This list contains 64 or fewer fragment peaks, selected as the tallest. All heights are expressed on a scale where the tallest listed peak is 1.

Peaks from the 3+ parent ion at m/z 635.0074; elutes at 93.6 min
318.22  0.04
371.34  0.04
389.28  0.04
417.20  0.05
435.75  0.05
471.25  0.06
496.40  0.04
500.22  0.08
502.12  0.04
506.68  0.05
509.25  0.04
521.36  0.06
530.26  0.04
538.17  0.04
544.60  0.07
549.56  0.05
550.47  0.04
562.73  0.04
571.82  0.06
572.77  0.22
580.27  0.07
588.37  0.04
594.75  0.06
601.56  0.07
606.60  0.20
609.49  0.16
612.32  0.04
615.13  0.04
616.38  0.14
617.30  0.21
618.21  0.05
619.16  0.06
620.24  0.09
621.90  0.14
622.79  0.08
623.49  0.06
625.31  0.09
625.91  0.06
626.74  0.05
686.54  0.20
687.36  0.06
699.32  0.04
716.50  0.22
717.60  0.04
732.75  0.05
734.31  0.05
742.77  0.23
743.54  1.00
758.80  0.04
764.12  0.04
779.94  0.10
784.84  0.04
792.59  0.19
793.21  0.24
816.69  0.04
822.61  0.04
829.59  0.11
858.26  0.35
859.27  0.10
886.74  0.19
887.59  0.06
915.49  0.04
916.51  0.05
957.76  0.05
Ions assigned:
601.56,y5
886.74,y8
957.76,y9
609.49,y11++
686.54,b6
716.50,y6 or b13++
829.59,y7 or b15++
687.36,b6 isotope
887.59,y8 isotope
Putative peptide: VKN[Deamidated]LTEEMAGLDEIIVK, probability 0.55
Neutral mass: 1902.000 Da

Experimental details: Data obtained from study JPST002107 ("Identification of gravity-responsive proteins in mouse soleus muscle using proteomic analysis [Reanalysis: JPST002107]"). Sample source (organism): Mus musculus. Experimental condition: strain: C57BL/6J; material: soleus muscle; treatment: hypergravity. Proteins were proteolysed with trypsin. These spectra were measured on LTQ Orbitrap Elite. Expect fragment mass errors of up to 0.5 m/z.